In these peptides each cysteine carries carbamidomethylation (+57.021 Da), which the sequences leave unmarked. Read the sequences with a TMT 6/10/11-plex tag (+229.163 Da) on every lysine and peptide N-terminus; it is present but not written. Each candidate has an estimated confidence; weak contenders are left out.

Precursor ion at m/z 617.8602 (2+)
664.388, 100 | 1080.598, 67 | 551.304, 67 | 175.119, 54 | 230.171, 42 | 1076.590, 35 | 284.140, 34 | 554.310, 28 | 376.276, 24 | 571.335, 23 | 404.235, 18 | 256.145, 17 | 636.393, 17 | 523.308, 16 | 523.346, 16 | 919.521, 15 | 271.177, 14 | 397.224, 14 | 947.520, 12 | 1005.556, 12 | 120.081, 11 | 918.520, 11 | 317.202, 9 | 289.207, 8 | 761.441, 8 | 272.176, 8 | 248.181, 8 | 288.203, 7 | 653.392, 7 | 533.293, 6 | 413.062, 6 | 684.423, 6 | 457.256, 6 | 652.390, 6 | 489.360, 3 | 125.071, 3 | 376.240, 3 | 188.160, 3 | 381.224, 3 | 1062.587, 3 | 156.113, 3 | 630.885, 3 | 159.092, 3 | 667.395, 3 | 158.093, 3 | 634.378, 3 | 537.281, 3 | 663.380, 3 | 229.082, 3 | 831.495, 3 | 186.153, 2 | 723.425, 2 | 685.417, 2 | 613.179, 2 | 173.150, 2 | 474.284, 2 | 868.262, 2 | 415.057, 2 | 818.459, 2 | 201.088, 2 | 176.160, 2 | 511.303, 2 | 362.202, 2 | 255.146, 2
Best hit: SSFLPWIR
Assignment confidence: confident
Calculated monoisotopic mass: 1233.7073 Da; Precursor error: -1.2 ppm; Share of listed intensity explained: 69%; Cleavages seen: 7 of 7; From protein: Cathepsin G (CTSG, P08311); Measured neutral mass: 1233.706 Da; Termini: one end was not made by the enzyme; Order taken from the database: none
Annotation: 120.08 -> immonium F, 158.09 -> y1-17, 159.09 -> immonium W, 175.12 -> y1, 230.17 -> whole tag, 256.15 -> internal PW-28, 271.18 -> y2-17, 284.14 -> internal PW, 288.20 -> y2, 289.21 -> a1, 317.20 -> b1, 376.24 -> a2, 397.22 -> internal LPW, 404.24 -> b2, 457.26 -> y3-17, 474.28 -> y3, 523.31 -> a3, 533.29 -> b3-18, 551.30 -> b3, 554.31 -> y4-17, 571.34 -> y4, 636.39 -> a4, 664.39 -> b4, 667.40 -> y5-17, 684.42 -> y5, 761.44 -> b5, 831.50 -> y6, 918.52 -> y7, 919.52 -> a6, 947.52 -> b6

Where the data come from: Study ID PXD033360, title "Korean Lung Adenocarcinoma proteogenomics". Sample origin: Homo sapiens. Recorded for this sample: material: lung tissue; clinical group: never-smoker lung adenocarcinoma without EGFR or ALK alteration; extract: tryptic peptides, high-pH reversed-phase fraction, global proteome; fraction: 4. The sample was digested using trypsin. Acquisition details: instrument Q Exactive, fragmentation HCD.